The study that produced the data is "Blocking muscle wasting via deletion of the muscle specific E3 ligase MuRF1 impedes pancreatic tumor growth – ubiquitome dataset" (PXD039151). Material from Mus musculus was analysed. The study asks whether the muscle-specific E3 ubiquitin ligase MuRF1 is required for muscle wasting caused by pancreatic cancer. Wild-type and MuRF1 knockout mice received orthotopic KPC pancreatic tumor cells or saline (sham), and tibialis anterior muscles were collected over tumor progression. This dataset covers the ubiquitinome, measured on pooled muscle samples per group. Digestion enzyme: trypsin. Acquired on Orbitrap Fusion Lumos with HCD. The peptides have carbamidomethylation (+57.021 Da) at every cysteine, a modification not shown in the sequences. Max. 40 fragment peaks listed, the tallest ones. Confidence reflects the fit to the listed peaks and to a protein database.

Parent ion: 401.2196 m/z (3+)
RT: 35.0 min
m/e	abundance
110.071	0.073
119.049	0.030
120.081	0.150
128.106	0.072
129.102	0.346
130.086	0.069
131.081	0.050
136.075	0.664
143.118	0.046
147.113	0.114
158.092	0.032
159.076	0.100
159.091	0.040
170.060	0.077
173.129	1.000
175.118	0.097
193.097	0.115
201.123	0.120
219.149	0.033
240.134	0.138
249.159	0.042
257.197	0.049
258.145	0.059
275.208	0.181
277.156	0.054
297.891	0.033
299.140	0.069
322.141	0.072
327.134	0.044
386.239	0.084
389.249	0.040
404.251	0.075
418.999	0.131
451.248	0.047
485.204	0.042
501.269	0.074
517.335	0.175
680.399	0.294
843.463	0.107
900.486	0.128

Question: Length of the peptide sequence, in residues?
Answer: 10 residues in total.

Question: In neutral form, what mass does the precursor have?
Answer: Subtract 1.00728 from the m/z and multiply the result by 3: 1200.637 Da.

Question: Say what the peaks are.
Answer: 147.113 y1+; 275.208 y2+; 404.251 y3+; 517.335 y4+; 680.399 y5+; 843.463 y6+; 900.486 y7+; 501.269 y8++; 201.123 b2+; 129.102 y1-H2O+; 130.086 y1-NH3+; 257.197 y2-H2O+; 386.239 y3-H2O+; 173.129 a2+; 131.081 TG-CO internal; 159.076 TG internal; 240.134 EK-H2O internal; 249.159 YL-CO internal; 258.145 EK internal; 277.156 YL internal; 299.140 YY-CO internal; 322.141 TGY internal; 327.134 YY internal; 485.204 TGYY internal; 136.075 imm Y

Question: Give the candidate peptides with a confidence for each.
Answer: SITGYYLEKK (confidence 99%)